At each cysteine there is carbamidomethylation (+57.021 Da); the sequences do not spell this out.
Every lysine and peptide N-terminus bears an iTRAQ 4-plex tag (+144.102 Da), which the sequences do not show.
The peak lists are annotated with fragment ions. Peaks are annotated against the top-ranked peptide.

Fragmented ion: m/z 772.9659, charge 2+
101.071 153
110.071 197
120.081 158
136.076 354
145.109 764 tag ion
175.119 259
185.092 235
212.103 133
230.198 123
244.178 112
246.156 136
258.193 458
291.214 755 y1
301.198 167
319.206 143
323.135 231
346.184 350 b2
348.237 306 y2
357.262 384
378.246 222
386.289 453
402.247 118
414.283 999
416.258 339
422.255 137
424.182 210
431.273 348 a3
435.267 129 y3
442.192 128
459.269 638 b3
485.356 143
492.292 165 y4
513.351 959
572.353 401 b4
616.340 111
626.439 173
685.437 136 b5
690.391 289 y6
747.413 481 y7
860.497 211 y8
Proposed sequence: SNILLLGPTGSGK
Posterior probability: 0.99
Lower-ranked matches: nothing close
Modifications: only the fixed ones
Monoisotopic mass: 1543.9177 Da
Share of listed intensity explained: 41%
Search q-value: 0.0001
Precursor neutral mass: 1543.917 Da
Residues the ladder does not order: S1-N2, P8-T9

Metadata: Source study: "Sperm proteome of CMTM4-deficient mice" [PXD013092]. Taxon: Mus musculus. Pooled sperm proteins reduced with DTT, alkylated with iodoacetamide, trypsin digested overnight, iTRAQ labelled; analysed on a Q Exactive. The sample: material: sperm; itraq mix: Cmtm4 knockout and wild type. The protein sample was treated with trypsin for digestion. Acquired on Q Exactive.